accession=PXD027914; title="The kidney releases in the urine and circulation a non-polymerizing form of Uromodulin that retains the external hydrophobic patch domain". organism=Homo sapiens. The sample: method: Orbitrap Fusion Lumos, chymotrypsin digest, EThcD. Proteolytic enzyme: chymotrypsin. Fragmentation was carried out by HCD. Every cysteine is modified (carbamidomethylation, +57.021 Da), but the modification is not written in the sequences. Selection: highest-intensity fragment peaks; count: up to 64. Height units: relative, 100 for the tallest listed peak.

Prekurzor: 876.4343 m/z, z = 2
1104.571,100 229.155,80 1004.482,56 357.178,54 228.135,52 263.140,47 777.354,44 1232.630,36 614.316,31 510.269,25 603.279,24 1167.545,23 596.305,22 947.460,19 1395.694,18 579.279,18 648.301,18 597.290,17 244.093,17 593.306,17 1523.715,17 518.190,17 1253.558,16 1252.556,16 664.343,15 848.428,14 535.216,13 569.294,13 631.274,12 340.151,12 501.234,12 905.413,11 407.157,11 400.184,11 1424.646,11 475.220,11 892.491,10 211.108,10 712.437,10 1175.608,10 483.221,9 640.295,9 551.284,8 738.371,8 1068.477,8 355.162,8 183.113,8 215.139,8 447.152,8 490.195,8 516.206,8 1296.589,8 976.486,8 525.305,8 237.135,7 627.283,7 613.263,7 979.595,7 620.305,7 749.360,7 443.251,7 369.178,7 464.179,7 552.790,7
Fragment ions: 229.155 = y2 +PL, 892.491 = y9, 1104.571 = y11 +PD, 552.790 = y11^2+, 1175.608 = y12 +A, 1232.630 = y13 +G, 1395.694 = y14 +Y, 228.135 = b2 +LN, 357.178 = b3 +E, 648.301 = b6 +YGA, 1424.646 = b14, 1523.715 = b15 +V, 211.108 = b2-NH3, 340.151 = b3-NH3, 631.274 = b6-NH3, 620.305 = a6, 244.093 = internal-DAG, 355.162 = internal-APDA, 407.157 = internal-NEY, 464.179 = internal-NEYG
Peptide: LNEYGAPDAGGLEHVPL, probability 99%
PTMs: none
Chemical formula: C78H118N20O26
Monoisotopic mass: 1750.8526 Da
Precursor mass error: +0.8 ppm
Bond coverage: 8 of 16
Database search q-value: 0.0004
Residues whose order the peaks leave open: L1-N2, P7-D8, A9-H14, P16-L17